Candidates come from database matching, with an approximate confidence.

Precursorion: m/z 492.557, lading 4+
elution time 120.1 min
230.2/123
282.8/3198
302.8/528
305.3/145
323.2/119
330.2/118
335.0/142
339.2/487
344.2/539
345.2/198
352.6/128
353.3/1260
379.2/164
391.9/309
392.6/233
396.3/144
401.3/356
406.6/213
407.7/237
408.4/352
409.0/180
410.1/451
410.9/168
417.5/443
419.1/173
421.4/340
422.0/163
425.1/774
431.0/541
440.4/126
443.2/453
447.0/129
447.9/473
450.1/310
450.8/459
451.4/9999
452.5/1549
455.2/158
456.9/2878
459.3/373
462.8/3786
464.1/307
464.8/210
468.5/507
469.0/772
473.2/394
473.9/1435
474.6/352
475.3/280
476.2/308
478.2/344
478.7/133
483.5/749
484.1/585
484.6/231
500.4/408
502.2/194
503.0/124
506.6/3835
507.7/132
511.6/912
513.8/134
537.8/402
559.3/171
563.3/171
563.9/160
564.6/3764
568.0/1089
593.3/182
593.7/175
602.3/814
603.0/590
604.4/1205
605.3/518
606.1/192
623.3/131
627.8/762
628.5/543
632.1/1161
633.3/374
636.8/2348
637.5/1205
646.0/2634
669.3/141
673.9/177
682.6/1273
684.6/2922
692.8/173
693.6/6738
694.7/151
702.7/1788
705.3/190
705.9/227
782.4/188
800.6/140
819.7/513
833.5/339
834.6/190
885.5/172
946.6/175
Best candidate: [TMTpro]-SVLTQLQESLLK[TMTpro]
Posterior probability: 99%
PTMs: a TMTpro tag on the N-terminus and a TMTpro tag on K12
Calculated mass: 1966.1960 Da
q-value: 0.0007
Termini: one end was not made by the enzyme
Residues the ladder does not order: S1-L3, Q7-E8
Assignments: 282.8 is y2²⁺; 353.3 is b4²⁺; 451.4 is y1; 452.5 is y1 13C; 473.9 is b6²⁺; 511.6 is y6²⁺; 564.6 is y2; 568.0 is y7²⁺; 602.3 is b8²⁺; 604.4 is b3; 605.3 is b3 13C; 632.1 is y8²⁺; 636.8 is b9-H2O²⁺; 646.0 is b9²⁺; 682.6 is y9²⁺; 693.6 is b10-H2O²⁺; 702.7 is b10²⁺; 833.5 is b5; 834.6 is b5 13C

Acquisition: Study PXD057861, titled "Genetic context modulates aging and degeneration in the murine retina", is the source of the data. Taxon: Mus musculus. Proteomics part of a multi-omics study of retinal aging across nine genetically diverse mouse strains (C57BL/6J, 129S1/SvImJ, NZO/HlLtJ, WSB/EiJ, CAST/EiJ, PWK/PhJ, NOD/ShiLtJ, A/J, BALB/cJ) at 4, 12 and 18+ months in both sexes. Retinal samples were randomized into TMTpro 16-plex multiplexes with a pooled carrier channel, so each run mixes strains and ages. Protease: trypsin. Precursors were fragmented using CID; instrument: Orbitrap Eclipse. Fragment tolerance: 0.5 m/z.